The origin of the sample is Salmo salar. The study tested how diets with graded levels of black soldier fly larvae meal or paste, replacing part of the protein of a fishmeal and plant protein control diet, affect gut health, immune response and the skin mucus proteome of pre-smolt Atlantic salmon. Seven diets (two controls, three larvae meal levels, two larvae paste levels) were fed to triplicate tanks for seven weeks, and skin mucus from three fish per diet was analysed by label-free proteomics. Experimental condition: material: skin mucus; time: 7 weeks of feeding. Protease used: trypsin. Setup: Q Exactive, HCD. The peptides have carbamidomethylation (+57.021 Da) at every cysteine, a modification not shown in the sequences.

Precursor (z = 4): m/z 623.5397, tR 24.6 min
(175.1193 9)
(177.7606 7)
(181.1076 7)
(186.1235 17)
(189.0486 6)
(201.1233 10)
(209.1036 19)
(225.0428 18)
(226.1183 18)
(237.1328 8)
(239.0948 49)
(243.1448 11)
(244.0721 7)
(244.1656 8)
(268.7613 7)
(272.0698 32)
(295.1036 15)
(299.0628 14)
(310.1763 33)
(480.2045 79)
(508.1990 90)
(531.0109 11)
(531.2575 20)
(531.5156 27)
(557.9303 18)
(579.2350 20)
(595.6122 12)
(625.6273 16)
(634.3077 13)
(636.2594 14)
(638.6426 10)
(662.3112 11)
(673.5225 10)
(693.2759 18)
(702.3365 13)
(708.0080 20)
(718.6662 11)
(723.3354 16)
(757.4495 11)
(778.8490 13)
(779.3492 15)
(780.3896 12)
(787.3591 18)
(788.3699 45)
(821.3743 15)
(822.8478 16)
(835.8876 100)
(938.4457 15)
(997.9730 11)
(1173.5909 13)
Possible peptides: {"[Gln->pyro-Glu]-QCVHAGGKPQQWRTEQFCYK": "near certain"}
Modifications: cyclisation to pyroglutamate on the N-terminus
Calculated mass: 2490.1321 Da
Intensity explained: 53%
Species: Salmo salar
Residues the ladder does not order: Q1-C2, Q11-Q16, F17-C18, Y19-K20
Marked peaks: 310.1763 y2, 723.3354 y10²⁺, 787.3591 y11²⁺, 835.8876 y12²⁺, 531.0109 y17⁴⁺, 272.0698 b2, 508.1990 b4, 579.2350 b5, 636.2594 b6, 693.2759 b7, 821.3743 b8, 625.6273 b16³⁺, 778.8490 y11-NH3²⁺, 244.0721 a2, 480.2045 a4, 243.1448 internal GGK, 531.2575 y17⁴⁺ 13C, 779.3492 y11-NH3²⁺ 13C